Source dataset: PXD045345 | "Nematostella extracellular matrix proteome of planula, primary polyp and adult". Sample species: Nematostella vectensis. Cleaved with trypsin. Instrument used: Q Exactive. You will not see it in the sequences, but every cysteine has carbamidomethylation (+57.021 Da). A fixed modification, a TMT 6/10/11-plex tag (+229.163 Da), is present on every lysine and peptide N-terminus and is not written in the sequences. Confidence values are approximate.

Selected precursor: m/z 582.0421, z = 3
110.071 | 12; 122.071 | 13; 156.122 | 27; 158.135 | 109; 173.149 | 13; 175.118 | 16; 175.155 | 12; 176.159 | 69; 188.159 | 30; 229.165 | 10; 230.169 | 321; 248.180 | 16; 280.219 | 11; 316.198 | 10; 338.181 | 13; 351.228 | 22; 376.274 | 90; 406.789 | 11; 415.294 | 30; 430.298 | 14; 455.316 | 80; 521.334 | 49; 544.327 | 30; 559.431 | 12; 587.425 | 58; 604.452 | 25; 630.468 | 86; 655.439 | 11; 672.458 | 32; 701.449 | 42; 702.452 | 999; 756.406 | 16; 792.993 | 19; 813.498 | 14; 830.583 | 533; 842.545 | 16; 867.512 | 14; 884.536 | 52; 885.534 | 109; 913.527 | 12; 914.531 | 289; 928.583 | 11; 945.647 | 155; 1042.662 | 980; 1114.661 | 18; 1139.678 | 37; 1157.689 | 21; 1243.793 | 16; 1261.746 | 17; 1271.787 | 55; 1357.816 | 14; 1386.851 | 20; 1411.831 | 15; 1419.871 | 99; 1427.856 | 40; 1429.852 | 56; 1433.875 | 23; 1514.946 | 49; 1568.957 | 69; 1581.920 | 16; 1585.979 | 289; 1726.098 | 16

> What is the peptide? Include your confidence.
KDPDKPK
Estimated probability: 98%

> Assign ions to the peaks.
230.169 = intact tag | 376.274 = y1 | 455.316 = y2-H2O | 559.431 = a1 | 587.425 = b1 | 702.452 = b2 | 830.583 = y3 | 914.531 = b4 | 928.583 = y4-NH3 | 1042.662 = y5 | 1139.678 = y6-H2O | 1157.689 = y6 | 1243.793 = a5 | 1271.787 = b5

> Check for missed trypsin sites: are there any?
n = 1; after K1.

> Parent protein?
HMG box domain-containing protein (NEMVEDRAFT_v1g185184, A7S3C7), residues 140 to 146.

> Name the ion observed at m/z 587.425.
At m/z 587.425 the ion is b1, which denotes the first residue (K), charge 1+.